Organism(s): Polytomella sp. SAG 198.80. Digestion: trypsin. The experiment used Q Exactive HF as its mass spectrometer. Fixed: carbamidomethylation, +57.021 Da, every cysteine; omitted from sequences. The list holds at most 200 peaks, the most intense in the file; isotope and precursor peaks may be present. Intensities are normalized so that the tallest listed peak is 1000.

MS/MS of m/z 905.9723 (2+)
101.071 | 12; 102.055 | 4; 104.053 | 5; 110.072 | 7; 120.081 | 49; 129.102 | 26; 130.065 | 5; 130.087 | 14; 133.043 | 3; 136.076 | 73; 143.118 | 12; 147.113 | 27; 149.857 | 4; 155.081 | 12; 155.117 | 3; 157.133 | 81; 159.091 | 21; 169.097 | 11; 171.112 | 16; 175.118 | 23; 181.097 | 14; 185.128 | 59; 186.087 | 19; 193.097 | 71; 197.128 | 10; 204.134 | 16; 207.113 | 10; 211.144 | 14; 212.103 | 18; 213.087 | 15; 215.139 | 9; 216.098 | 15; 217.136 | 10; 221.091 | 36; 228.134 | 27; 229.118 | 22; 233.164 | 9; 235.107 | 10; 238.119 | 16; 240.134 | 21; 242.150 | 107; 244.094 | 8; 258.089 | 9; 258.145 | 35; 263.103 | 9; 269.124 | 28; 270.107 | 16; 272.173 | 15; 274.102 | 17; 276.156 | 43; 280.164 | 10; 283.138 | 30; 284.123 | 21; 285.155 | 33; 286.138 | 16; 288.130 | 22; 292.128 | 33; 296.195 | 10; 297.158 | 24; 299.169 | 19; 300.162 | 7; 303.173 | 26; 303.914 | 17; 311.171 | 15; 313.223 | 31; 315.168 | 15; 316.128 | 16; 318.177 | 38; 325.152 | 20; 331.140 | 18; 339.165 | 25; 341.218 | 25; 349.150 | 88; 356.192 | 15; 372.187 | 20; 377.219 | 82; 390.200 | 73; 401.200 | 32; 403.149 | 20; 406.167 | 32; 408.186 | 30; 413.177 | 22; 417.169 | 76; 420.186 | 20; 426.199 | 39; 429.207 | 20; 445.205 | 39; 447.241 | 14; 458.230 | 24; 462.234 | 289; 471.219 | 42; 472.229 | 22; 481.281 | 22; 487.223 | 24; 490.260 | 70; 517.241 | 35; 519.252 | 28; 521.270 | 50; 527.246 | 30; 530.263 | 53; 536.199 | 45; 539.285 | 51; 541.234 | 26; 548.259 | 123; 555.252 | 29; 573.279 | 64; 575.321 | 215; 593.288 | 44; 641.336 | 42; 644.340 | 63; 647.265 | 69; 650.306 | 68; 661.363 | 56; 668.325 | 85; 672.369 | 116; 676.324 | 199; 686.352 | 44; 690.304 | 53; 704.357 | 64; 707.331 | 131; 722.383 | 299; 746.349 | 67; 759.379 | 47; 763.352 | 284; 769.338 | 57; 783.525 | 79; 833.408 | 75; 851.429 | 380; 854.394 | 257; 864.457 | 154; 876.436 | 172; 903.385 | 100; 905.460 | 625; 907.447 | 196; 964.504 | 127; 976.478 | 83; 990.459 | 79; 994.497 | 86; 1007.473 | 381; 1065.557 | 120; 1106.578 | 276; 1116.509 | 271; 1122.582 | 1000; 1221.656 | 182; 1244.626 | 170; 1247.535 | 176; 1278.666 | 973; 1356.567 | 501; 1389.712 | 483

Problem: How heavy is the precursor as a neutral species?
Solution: First m/z − 1.00728, then × 2: 1809.930 Da.

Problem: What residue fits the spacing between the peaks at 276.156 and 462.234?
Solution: Between the peaks lies a gap of 186.078, matching tryptophan (W), for which the residue mass is 186.079.

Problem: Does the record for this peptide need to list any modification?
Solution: None.

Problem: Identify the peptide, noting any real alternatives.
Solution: AIGYQGVGTIEFLWEK
Match confidence: 99%

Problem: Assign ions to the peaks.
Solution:
- y9+, 1122.582
- y11+, 1278.666
- y12-NH3+, 1389.712
- y6+, 851.429
- y5+, 722.383
- y3+, 462.234
- y4+, 575.321
- y10+, 1221.656
- y7+, 964.504
- y8+, 1065.557
- b3+, 242.150
- internal GYQ, 349.150
- a2+, 157.133
- y6-H2O+, 833.408
- internal IEF, 390.200
- imm. Y, 136.076
- internal GY-CO, 193.097
- b2+, 185.128
- imm. F, 120.081
- y2+, 276.156
- y3-NH3+, 445.205
- internal GY, 221.091
- y2-H2O+, 258.145
- internal YQ, 292.128
- internal QGV, 285.155
- internal GTIE, 401.200
- y1+, 147.113
- y1-H2O+, 129.102
- imm. W, 159.091
- internal QG, 186.087
- internal IG, 171.112
- internal WE, 316.128
- internal GVGT, 315.168
- internal FLW, 447.241
- y1-NH3+, 130.087
- internal IG-CO, 143.118
- imm. Q, 101.071
- internal TI-H2O, 197.128
- internal TI, 215.139
- imm. E, 102.055

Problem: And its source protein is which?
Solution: Biotin carboxylase (PPAR00522_LOCUS12095, A0A7S0YER7, Polytomella parva), residues 305 to 320.

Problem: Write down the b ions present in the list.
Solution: b2 and b3.

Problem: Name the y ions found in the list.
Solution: y1, y2, y3, y4, y5, y6, y7, y8, y9, y10 and y11.

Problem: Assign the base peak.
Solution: The peak at m/z 1122.582 is y9+: the last 9 residues (GTIEFLWEK), charge 1+.